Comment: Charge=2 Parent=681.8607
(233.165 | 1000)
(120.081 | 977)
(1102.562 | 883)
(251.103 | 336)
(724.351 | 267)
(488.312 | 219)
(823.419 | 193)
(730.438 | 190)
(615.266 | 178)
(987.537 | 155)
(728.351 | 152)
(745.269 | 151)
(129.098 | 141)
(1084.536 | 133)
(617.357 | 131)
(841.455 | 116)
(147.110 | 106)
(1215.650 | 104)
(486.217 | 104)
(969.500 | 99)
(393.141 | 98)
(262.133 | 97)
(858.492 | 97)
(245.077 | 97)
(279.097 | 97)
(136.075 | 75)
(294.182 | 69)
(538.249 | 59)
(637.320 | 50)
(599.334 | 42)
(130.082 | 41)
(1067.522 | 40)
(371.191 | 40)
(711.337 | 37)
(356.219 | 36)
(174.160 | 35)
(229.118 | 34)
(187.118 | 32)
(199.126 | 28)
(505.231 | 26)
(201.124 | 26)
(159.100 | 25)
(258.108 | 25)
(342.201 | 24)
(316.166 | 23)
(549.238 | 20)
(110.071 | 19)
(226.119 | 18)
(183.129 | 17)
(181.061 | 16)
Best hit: FIDEQLELLDK
Confidence in the match: very high, 99%
Competing matches: none in contention
PTMs: none; Molecular formula: C62H99N13O21; Monoisotopic mass: 1361.7078 Da; Matched intensity: 66%; Backbone bonds with an ion: 8 of 10; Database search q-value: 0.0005; Measured neutral mass: 1361.707 Da; Termini: one end was not made by the enzyme; Order not fixed by the main ion series: L8-D10
Marked peaks: 120.081 Imm-F; 147.110 y1; 201.124 int ID-CO; 229.118 int ID; 233.165 a2; 245.077 int DE; 258.108 int EQ; 342.201 int LLD; 356.219 int LEL; 371.191 int EQL; 486.217 int IDEQ; 488.312 y4; 505.231 b4; 599.334 y5-H2O; 617.357 y5; 728.351 b6-H2O; 730.438 y6; 841.455 y7-NH3; 858.492 y7; 987.537 y8; 1102.562 y9; 1215.650 y10

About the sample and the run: Digestion: trypsin.